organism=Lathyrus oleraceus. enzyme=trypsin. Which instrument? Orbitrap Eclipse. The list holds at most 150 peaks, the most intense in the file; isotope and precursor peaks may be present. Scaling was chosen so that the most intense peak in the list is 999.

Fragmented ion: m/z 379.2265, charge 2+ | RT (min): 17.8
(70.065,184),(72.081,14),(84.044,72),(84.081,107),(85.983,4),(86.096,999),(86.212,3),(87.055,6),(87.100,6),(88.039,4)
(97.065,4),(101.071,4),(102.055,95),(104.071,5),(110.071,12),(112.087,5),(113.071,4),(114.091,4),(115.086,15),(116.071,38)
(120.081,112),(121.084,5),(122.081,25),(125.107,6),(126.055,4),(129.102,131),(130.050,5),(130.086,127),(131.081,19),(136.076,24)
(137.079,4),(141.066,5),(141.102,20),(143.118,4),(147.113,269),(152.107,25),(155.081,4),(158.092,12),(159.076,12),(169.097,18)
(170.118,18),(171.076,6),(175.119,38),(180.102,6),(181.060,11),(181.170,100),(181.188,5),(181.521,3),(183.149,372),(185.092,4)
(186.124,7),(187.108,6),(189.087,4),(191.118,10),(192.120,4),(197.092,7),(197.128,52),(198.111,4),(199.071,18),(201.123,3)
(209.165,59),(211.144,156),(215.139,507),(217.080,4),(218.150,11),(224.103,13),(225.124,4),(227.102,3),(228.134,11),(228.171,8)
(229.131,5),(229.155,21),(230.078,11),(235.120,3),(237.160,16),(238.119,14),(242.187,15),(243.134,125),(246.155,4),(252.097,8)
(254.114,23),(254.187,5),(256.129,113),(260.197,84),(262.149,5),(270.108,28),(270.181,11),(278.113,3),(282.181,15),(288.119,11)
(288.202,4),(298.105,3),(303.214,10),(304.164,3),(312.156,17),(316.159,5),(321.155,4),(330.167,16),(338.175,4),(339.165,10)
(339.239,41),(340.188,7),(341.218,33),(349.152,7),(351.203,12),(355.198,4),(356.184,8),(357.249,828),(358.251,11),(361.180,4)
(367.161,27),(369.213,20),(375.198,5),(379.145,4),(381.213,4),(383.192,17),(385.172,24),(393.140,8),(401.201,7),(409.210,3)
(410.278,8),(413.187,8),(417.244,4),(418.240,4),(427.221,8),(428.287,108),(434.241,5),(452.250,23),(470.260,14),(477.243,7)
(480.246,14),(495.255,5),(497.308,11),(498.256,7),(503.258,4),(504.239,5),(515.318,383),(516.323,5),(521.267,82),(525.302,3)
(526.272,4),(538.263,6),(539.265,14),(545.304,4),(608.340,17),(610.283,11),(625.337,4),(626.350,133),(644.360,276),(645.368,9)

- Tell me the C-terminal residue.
  Lysine, i.e. K.

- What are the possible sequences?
  LESAPIK
Estimated confidence: secure, 99%

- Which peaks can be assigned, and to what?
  [(70.065, "immonium P"), (84.044, "immonium E-H2O"), (84.081, "immonium K-NH3"), (86.096, "immonium L/I"), (87.100, "immonium L/I isotope"), (102.055, "immonium E"), (129.102, "y1-H2O+"), (130.086, "y1-NH3+"), (131.081, "internal-SA-CO"), (141.066, "internal-SA-H2O"), (141.102, "internal-AP-CO"), (147.113, "y1+"), (159.076, "internal-SA"), (169.097, "internal-AP"), (183.149, "internal-PI-CO"), (189.087, "internal-ES-CO"), (199.071, "internal-ES-H2O"), (211.144, "internal-PI"), (215.139, "a2+"), (217.080, "internal-ES"), (225.124, "b2-H2O+"), (238.119, "internal-SAP-H2O"), (242.187, "y2-H2O+"), (243.134, "b2+"), (256.129, "internal-SAP"), (260.197, "y2+"), (270.108, "internal-ESA-H2O"), (282.181, "internal-API"), (288.119, "internal-ESA"), (312.156, "b3-H2O+"), (330.167, "b3+"), (339.239, "y3-H2O+"), (357.249, "y3+"), (358.251, "y3+ isotope"), (369.213, "internal-SAPI"), (383.192, "b4-H2O+"), (385.172, "internal-ESAP"), (401.201, "b4+"), (410.278, "y4-H2O+"), (428.287, "y4+"), (470.260, "a5+"), (480.246, "b5-H2O+"), (497.308, "y5-H2O+"), (498.256, "b5+"), (515.318, "y5+"), (516.323, "y5+ isotope"), (626.350, "y6-H2O+"), (644.360, "y6+"), (645.368, "y6+ isotope")]

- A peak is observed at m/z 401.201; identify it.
  The ion b4+ accounts for m/z 401.201: the first 4 residues (LESA), charge 1+.